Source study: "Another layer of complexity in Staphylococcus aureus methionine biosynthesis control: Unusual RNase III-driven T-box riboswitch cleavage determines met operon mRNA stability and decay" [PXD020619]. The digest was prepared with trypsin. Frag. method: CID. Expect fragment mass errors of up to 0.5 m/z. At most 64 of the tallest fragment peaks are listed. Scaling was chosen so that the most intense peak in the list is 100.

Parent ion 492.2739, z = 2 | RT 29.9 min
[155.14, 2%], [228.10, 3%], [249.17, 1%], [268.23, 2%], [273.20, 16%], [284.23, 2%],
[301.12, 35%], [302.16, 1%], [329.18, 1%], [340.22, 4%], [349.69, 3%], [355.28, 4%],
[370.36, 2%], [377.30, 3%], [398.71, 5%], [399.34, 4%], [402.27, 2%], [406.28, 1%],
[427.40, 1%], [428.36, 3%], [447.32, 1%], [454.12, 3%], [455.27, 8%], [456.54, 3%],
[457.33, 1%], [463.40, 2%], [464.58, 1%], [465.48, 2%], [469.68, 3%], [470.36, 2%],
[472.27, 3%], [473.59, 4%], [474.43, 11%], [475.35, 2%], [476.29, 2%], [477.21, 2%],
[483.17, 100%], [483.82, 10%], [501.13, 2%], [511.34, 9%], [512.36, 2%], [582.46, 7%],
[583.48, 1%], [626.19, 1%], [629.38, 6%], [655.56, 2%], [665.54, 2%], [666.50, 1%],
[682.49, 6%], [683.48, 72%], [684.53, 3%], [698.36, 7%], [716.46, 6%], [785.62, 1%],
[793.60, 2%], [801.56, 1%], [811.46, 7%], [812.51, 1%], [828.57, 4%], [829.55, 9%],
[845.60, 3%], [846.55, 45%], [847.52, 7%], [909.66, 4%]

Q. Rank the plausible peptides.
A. HYTVQSLK[Label:13C(6)15N(2)]
Certainty: 0.99

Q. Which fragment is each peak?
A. 155.14: y1+; 273.20: a2+; 301.12: b2+; 355.28: y3+; 582.46: y5+; 583.48: y5+ M+1; 629.38: b5+; 665.54: y6-H2O+; 683.48: y6+; 684.53: y6+ M+1; 698.36: b6-H2O+; 716.46: b6+; 811.46: b7-H2O+; 828.57: y7-H2O+; 829.55: b7+ or y7-NH3+; 846.55: y7+; 847.52: y7+ M+1

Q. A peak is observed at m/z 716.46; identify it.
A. m/z 716.46 is due to b6+, that is, the first 6 residues (HYTVQS), charge 1+.